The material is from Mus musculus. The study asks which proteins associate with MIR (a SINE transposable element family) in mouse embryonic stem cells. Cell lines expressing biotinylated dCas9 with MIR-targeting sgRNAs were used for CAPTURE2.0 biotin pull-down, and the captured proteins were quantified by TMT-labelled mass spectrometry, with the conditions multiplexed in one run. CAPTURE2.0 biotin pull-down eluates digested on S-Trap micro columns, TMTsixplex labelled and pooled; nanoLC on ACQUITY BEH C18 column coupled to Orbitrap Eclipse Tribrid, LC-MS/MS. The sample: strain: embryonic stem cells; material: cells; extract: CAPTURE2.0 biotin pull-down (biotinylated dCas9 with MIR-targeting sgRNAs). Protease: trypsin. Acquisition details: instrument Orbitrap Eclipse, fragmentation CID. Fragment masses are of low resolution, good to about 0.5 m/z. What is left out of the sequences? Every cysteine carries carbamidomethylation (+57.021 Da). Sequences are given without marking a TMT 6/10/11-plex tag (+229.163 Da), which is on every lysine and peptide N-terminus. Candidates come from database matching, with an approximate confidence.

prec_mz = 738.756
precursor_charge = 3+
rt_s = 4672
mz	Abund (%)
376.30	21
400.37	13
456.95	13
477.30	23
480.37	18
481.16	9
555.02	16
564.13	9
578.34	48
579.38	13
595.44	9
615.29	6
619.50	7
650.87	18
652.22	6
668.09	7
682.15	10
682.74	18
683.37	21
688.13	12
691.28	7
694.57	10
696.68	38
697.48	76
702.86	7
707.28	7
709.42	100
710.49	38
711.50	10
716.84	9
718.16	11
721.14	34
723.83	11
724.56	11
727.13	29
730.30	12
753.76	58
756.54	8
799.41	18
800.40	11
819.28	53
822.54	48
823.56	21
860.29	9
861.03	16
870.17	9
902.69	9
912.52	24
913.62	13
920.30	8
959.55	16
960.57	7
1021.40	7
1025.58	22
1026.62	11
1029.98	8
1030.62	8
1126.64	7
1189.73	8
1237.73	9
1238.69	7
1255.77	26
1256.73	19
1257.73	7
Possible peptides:
  QQEIALITEHLMTTK, 0.99
Modified residues: only the fixed ones
Bonds covered: 11 of 14
Order not shown by the fragments: Q1-E3, I4-A5
Fragment annotation:
376.30  y1
477.30  y2
480.37  y6 2+
555.02  b8-H2O 2+
564.13  b8 2+
578.34  y3
579.38  y3 isotope
595.44  y8 2+
615.29  b3
619.50  b9-H2O 2+
696.68  b10 2+
709.42  y4
710.49  y4 isotope
753.76  b11 2+
799.41  b5
819.28  b12 2+
822.54  y5
823.56  y5 isotope
912.52  b6
913.62  b6 isotope
920.30  b14 2+ or y14-H2O 2+
959.55  y6
960.57  y6 isotope
1025.58  b7
1026.62  b7 isotope
1126.64  b8
1189.73  y8
1237.73  b9-H2O
1255.77  b9
1256.73  b9 isotope